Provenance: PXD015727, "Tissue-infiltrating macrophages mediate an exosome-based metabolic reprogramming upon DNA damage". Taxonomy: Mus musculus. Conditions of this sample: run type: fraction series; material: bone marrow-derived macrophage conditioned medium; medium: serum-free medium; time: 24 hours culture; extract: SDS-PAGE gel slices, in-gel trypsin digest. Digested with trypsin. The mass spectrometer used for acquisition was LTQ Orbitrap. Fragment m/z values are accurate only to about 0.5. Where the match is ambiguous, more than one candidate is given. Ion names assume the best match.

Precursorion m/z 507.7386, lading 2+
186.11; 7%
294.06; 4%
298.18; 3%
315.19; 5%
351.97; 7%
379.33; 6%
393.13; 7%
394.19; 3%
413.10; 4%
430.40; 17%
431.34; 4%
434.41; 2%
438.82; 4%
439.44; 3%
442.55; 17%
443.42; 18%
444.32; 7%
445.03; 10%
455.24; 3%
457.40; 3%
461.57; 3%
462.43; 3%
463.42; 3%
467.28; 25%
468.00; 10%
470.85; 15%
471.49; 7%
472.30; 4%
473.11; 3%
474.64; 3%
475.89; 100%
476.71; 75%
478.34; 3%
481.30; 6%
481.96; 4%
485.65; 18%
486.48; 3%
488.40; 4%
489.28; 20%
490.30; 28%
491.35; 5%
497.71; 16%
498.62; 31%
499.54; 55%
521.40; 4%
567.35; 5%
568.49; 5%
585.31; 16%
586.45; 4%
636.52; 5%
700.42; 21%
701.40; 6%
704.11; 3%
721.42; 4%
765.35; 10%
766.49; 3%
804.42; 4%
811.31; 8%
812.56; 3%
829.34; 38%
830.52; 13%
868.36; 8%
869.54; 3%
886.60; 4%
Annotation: 585.31 [y4], 700.42 [y5], 829.34 [y6], 186.11 [b1], 315.19 [b2], 430.40 [b3], 721.42 [b5], 868.36 [b6], 811.31 [y6-18], 298.18 [b2-17], 413.10 [b3-17], 498.62 [p-18^2+], 431.34 [b3 13C], 586.45 [y4 13C], 701.40 [y5 13C], 830.52 [y6 13C], 869.54 [b6 13C]
Candidates:
- (cam)-KEDQYM(ox)K (moderate)
Precursor neutral mass: 1013.463 Da